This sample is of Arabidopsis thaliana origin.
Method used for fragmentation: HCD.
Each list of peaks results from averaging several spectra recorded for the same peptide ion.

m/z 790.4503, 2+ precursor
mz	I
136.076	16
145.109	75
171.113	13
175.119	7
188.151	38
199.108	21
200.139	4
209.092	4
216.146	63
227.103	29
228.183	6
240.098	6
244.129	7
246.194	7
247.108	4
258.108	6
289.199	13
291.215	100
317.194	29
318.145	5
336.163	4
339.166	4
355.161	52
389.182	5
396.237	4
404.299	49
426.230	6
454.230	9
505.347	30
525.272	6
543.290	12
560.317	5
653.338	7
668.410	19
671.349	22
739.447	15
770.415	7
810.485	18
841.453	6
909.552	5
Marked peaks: y1 291.215 | y2 404.299 | y3 505.347 | y4 668.410 | y5 739.447 | y6 810.485 | y7 909.552 | b1 216.146 | b2 317.194 | b4 543.290 | b5 671.349 | b6 770.415 | b7 841.453 | b3-H2O 396.237 | b5-H2O 653.338 | a1 188.151 | a2 289.199 | internal VA 171.113 | internal TP 199.108 | internal PE-H2O 209.092 | internal PE 227.103 | internal EQ-H2O 240.098 | internal EQ 258.108 | internal PEQ 355.161 | internal PEQV 454.230 | internal PEQVA 525.272 | imm(Y) 136.076 | whole tag 145.109
Top candidate: (+144.10)-ATPEQVAAYTLK(+144.10)
Match confidence: very strong, 99%
Other possibilities: none
PTMs: an iTRAQ 4-plex tag on the N-terminus and an iTRAQ 4-plex tag on K12
Protein match: Fructose-bisphosphate aldolase 2, chloroplastic (FBA2, Q944G9)
Position in protein: 281-292
Residues whose order the peaks leave open: P3-E4